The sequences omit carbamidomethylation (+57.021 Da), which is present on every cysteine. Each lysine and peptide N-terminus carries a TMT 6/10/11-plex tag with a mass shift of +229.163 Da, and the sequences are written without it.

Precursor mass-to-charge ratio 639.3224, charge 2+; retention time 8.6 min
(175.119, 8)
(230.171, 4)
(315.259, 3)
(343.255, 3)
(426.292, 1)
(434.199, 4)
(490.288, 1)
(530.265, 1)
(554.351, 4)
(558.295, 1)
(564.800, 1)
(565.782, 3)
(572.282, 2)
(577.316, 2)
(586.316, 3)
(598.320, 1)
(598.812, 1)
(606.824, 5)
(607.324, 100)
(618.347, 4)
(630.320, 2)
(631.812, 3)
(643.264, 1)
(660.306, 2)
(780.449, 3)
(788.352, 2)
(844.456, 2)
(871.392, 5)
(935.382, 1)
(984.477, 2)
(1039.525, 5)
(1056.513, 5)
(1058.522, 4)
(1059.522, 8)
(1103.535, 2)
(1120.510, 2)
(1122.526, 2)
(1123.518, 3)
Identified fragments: y1 +R = 175.119; y4 +GSD = 434.199; y6 +PE = 660.306; y7 +Q = 788.352; y8 +M[+15.9949] = 935.382; b1 +L = 343.255; b2 +M[+15.9949] = 490.288; b3 +Q = 618.347; b5 +PE = 844.456; b8 +GSD = 1103.535; y6-17 = 643.264; y8-64 = 871.392; b2-64 = 426.292; b3-64 = 554.351; b5-64 = 780.449; b8-64 = 1039.525; a1 = 315.259; precursor-64^2 = 607.324; precursor-18^2 = 630.320; intact tag = 230.171
Likeliest peptide: LM[+15.9949]QPEGSDR
Reliability: 0.99
Other possibilities: none
Molecular formula: C49[13C]4H89N14[15N]O19S
Monoisotopic mass: 1276.6284 Da
Precursor mass error: +1.4 ppm
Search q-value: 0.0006
Observed mass: 1276.630 Da

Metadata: Taxonomy: Chlamydomonas reinhardtii. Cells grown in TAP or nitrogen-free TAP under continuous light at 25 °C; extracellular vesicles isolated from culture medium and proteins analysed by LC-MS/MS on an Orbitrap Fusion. Conditions of this sample: material: extracellular vesicles from culture medium. The peptides result from digestion with trypsin. For these measurements the instrument was Orbitrap Fusion and fragmentation was done by HCD.